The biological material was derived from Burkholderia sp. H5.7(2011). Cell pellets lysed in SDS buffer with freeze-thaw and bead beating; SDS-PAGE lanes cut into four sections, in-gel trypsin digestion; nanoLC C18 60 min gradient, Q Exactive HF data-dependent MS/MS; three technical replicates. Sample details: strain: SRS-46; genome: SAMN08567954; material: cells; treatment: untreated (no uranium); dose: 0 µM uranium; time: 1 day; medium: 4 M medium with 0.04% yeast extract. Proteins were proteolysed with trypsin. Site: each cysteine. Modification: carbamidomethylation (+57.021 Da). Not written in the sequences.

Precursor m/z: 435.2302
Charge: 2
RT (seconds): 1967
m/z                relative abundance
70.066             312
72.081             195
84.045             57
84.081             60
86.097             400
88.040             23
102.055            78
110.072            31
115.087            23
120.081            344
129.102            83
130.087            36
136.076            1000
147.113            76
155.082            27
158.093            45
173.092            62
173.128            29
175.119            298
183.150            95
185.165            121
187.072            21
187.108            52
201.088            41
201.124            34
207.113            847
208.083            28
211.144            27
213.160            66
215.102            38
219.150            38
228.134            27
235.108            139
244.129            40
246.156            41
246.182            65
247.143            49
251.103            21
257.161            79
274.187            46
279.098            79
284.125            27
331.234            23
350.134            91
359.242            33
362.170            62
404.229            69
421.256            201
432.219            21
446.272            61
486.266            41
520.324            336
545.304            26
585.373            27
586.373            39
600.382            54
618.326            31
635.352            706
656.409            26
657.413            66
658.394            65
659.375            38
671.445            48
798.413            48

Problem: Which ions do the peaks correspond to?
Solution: 175.12 is y1; 274.19 is y2; 421.26 is y3; 520.32 is y4; 635.35 is y5; 798.41 is y6; 235.11 is b2; 350.13 is b3; 158.09 is y1-NH3; 257.16 is y2-NH3; 404.23 is y3-NH3; 618.33 is y5-NH3; 207.11 is a2; 187.11 is DV-CO internal; 215.10 is DV internal; 219.15 is VF-CO internal; 247.14 is VF internal; 251.10 is YD-CO internal; 279.10 is YD internal; 362.17 is DVF internal; 72.08 is imm V; 88.04 is imm D; 120.08 is imm F; 136.08 is imm Y

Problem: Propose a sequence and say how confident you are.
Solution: AYDVFVR
Chance of being right: 99%

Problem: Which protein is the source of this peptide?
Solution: Omega amino acid--pyruvate aminotransferase (WT26_07745, A0A1B4PPW4, Burkholderia cepacia), residues 393 to 399; the same sequence is also encoded elsewhere (other genes: 9).